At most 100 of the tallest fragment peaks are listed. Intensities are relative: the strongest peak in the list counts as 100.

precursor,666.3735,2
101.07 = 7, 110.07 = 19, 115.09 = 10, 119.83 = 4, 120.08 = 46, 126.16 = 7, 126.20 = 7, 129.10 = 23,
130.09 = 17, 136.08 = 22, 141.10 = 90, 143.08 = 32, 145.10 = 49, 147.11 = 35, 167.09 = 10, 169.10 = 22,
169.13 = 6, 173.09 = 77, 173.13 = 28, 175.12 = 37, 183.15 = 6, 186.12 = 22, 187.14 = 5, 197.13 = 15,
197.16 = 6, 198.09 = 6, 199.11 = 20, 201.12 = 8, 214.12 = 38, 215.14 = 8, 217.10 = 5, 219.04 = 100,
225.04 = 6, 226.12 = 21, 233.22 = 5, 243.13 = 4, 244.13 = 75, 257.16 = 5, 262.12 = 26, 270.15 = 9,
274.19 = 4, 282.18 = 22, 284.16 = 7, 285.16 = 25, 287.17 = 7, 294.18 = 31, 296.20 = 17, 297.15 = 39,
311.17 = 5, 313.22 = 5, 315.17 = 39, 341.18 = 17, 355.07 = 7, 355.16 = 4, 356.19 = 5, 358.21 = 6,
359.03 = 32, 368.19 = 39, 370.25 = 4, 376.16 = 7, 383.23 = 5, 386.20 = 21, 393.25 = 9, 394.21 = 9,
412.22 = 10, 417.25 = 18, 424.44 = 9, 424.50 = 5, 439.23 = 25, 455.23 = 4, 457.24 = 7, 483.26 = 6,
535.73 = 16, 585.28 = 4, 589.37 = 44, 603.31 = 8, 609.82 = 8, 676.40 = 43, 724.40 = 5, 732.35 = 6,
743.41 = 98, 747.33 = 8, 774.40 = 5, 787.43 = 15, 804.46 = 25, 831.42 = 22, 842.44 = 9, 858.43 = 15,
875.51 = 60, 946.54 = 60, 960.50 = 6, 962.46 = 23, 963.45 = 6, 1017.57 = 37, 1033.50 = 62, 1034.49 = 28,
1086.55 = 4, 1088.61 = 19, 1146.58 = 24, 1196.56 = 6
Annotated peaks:
mz,ion
147.11,y_1 +K
294.18,y_2 +F
393.25,y_3 +V
589.37,y_5 +PV
676.40,y_6 +S
804.46,y_7 +Q
875.51,y_8 +A
946.54,y_9 +A
1017.57,y_10 +A
1088.61,y_11 +A
173.09,b_2 +TA
244.13,b_3 +A
315.17,b_4 +A
386.20,b_5 +A
457.24,b_6 +A
129.10,y_1-18
130.09,y_1-17
787.43,y_7-17
226.12,b_3-18
297.15,b_4-18
368.19,b_5-18
439.23,b_6-18
145.10,a_2
287.17,a_4
115.09,int AA-28
143.08,int AA
169.13,int PV-28
197.13,int PV
214.12,int AAA
284.16,int SPV
285.16,int AAAA
296.20,int PVV
383.23,int SPVV
412.22,int QSPV
101.07,Q immonium
120.08,F immonium
Matches:
1. TAAAAAAQSPVVFK - 0.90
PTMs: none
Elemental formula: C60H98N16O18
Monoisotopic mass: 1330.7245 Da
Precursor mass error: +6.0 ppm
Share of listed intensity explained: 50%
Stretches of unproven order: T1-A2, P10-V11

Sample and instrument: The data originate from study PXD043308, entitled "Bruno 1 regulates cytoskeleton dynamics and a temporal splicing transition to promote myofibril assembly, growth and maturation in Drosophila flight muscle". Derived from Drosophila melanogaster. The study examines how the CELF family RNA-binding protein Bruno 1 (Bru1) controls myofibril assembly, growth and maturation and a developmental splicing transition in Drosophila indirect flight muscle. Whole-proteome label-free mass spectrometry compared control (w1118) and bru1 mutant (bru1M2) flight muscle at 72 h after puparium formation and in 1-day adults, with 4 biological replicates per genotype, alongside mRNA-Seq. Dissected flight muscle (30 flies per sample) processed with iST kit (trypsin); peptides separated on 25 cm C18 nanoLC column, 100 min gradient; Q Exactive HF, data-dependent top-10 acquisition, label-free. Sample details: material: flight muscle. Protein cleavage by trypsin. Instrument used: Q Exactive HF. Fragmentation used: HCD.